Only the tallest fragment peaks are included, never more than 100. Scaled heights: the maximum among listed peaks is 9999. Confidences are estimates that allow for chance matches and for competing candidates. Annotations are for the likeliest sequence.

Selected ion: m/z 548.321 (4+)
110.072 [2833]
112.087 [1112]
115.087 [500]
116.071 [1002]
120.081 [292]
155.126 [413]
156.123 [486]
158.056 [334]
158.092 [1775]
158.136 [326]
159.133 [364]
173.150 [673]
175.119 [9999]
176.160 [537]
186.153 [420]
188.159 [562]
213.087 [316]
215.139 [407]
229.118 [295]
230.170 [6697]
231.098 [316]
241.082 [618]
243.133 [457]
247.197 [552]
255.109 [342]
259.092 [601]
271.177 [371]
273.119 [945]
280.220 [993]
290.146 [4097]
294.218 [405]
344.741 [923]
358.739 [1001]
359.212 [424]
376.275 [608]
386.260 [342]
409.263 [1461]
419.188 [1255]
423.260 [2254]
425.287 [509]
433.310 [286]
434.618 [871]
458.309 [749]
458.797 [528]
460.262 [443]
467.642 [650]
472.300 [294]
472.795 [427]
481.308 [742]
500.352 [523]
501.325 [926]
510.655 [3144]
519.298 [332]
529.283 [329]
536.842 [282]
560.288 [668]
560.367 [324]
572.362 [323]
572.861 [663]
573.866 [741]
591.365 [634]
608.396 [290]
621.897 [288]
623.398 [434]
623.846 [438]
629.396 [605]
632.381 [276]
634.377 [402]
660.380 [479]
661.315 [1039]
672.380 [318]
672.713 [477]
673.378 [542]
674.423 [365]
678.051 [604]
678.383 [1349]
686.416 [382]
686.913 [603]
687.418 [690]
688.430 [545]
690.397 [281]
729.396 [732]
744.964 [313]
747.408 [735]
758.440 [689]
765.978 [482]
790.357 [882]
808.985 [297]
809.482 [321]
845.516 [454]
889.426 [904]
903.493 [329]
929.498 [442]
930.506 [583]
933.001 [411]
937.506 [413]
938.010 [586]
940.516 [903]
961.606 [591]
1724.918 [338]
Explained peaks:
mz,ion
175.119,y1 +R
290.146,y2 +D
419.188,y3 +E
661.315,y5 +IE
790.357,y6 +E
889.426,y7 +V
623.846,y8++ +K[+229.1629]
673.378,y9++ +V
294.218,b1++ +[+229.1629]-K[+229.1629]
358.739,b2++ +E
845.516,b3 +E
423.260,b3++
472.795,b4++ +V
434.618,b5+++ +K[+229.1629]
467.642,b6+++ +V
510.655,b7+++ +E
591.365,b9+++ +IE
634.377,b10+++ +E
158.092,y1-NH3
273.119,y2-NH3
215.139,int. EI-CO
229.118,int. EV
231.098,int. EE-CO
241.082,int. EE-H2O
243.133,int. EI
259.092,int. EE
112.087,immonium R-NH3
230.170,cleaved tag
Putative peptide: [+229.1629]-K[+229.1629]EEVK[+229.1629]VEIEEDR (99%)
PTMs: a TMT 6/10/11-plex tag on the N-terminus, a TMT 6/10/11-plex tag on K1 and a TMT 6/10/11-plex tag on K5; Molecular formula: C87[13C]12H167N20[15N]3O31; Theoretical neutral mass: 2189.2512 Da; Matched intensity: 52%; Bond coverage: 10 of 11; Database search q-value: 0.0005; Precursor neutral mass: 2189.255 Da

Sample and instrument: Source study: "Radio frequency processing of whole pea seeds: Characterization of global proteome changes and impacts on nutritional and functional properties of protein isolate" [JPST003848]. The biological material was derived from Lathyrus oleraceus subsp. oleraceus. Recorded for this sample: material: seed protein isolate. Enzyme used for proteolysis: trypsin. The mass spectrometer used was Q Exactive, with HCD as the fragmentation method.